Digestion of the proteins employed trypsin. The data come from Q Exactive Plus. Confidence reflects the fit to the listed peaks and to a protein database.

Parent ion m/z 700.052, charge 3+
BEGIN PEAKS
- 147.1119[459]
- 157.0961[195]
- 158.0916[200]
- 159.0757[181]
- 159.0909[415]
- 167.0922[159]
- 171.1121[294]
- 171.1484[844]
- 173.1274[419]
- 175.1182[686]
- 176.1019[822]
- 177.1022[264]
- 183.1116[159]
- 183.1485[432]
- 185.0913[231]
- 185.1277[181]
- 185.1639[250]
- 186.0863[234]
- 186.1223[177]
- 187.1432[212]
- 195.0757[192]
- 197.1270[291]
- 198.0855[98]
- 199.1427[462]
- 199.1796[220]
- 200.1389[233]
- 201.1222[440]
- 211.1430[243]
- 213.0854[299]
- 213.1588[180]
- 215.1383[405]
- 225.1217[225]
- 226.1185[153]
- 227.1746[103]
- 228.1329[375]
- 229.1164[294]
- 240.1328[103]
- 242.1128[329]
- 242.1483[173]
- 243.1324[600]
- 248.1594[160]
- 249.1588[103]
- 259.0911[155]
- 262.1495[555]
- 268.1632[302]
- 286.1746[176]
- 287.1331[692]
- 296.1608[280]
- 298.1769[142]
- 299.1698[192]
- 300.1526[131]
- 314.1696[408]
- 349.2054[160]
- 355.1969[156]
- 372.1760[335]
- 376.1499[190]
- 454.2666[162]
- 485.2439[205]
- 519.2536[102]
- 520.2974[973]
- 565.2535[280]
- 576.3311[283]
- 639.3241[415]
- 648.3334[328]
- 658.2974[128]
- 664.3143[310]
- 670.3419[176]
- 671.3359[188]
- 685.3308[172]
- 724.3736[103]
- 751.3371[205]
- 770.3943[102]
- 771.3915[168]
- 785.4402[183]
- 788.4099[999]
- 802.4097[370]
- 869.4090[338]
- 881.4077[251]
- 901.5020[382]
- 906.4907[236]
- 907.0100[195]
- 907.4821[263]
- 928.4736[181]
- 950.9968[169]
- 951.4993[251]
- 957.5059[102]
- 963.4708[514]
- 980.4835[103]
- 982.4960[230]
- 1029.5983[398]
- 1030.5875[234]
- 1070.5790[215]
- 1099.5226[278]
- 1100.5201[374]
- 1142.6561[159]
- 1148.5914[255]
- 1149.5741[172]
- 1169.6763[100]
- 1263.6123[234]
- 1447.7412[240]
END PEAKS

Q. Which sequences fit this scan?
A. (cam)-TQLEEIANIKLPDLNTTK [very likely, 85%]

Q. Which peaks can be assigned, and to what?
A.
y1 147.1119
y2 248.1594
y3 349.2054
y5 576.3311
y7 788.4099
y8 901.5020
y9 1029.5983
y14++ 785.4402
b1 159.0757
b2 287.1331
b5 658.2974
b6 771.3915
y7-H2O 770.3943